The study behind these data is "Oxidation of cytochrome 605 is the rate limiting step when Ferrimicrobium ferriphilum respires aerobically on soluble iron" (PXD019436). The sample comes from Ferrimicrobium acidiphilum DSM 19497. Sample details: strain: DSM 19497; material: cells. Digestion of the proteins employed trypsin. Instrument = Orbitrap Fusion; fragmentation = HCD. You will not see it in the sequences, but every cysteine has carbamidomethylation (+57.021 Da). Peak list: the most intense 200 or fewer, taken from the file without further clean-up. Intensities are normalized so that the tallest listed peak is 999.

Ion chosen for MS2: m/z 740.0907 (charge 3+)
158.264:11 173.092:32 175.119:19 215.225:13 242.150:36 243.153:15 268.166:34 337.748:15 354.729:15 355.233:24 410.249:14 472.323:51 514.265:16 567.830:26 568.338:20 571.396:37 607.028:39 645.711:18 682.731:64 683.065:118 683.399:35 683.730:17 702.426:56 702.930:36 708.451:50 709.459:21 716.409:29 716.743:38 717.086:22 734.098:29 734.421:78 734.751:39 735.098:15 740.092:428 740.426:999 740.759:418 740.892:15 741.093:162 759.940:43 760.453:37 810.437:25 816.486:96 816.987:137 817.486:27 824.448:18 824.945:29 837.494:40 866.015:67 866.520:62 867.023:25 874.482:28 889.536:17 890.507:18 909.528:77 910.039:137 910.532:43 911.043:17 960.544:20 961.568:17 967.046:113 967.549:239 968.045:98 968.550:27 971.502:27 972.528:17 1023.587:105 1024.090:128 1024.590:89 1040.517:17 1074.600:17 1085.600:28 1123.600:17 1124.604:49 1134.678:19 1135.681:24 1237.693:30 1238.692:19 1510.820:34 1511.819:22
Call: ATLDSVLDRLPSIEHVVVVR (prob. 0.99)
Mods: none
Elemental formula: C98H168N28O30
Monoisotopic mass: 2217.2481 Da
Share of listed intensity explained: 79%
From protein: acetate--CoA ligase (acsA1, A0A0D8FU52)
Measured neutral mass: 2217.250 Da
Interpreted peaks: 740.43 = p+++ 13C; 740.09 = p+++; 740.76 = p+++ 13C2; 967.55 = y17++ 13C; 741.09 = p+++ 13C3; 816.99 = y14++ 13C; 1024.09 = y18++ 13C; 683.07 = y18+++ 13C; 967.05 = y17++; 1023.59 = y18++; 968.05 = y17++ 13C2; 816.49 = y14++; 1024.59 = y18++ 13C2; 909.53 = y16++; 866.02 = y15++; 682.73 = y18+++; 866.52 = y15++ 13C; 702.43 = y12++; 472.32 = y4; 708.45 = y6; 759.94 = y13++; 837.49 = y7; 716.74 = y19+++ 13C; 571.40 = y5; 702.93 = y12++ 13C; 683.40 = y18+++ 13C2; 268.17 = b3-H2O; 1510.82 = b14; 173.09 = b2; 716.41 = y19+++; 968.55 = y17++ 13C3; 817.49 = y14++ 13C2; 567.83 = y10++; 867.02 = y15++ 13C2; 1511.82 = b14 13C; 709.46 = y6 13C; 175.12 = y1; 683.73 = y18+++ 13C3; 354.73 = y6++; 410.25 = y7-H2O++